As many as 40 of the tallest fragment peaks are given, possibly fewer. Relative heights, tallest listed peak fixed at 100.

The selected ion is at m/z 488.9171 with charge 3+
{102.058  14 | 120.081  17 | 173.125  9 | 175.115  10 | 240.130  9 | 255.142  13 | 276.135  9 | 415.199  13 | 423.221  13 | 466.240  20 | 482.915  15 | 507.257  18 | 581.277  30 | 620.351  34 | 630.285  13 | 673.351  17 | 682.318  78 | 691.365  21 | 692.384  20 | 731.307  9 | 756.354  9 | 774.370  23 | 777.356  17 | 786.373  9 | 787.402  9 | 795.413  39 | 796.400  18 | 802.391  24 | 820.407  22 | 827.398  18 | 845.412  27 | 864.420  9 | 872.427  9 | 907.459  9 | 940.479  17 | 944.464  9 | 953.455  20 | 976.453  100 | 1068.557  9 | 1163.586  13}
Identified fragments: b(2)-H2O+ at 240.130; prec-H2O+++ at 482.915; y(4)+ at 507.257; y(5)+ at 620.351; b(7)-H2O+ at 756.354; b(7)+ at 774.370; b(8)-H2O+ at 827.398; b(8)+ at 845.412; y(8)+ at 907.459; b(9)-H2O+ at 940.479; b(10)-H2O+ at 1068.557
Proposed sequence: EKTQASEALQMTK
Est. probability: 0.90
Close rivals: nothing close
Mass error: +0.3 ppm
Matched intensity: 24%
Cleavages seen: 4 of 12
Protein: Vacuolar sorting protein/ubiquitin receptor vps23 (D915_004672, A0A4E0R7K2)
Organism: Fasciola hepatica
Measured neutral mass: 1463.729 Da
Residues the ladder does not order: E1-A5, S6-E7, Q10-K13

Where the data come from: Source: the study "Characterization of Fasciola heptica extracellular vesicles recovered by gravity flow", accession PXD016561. The biological source of the sample is Fasciola hepatica. Sample conditions: material: extracellular vesicles from excretory-secretory products; time: adult stage, 5 h culture; extract: gravity flow dialysis isolation. The protein sample was treated with trypsin for digestion.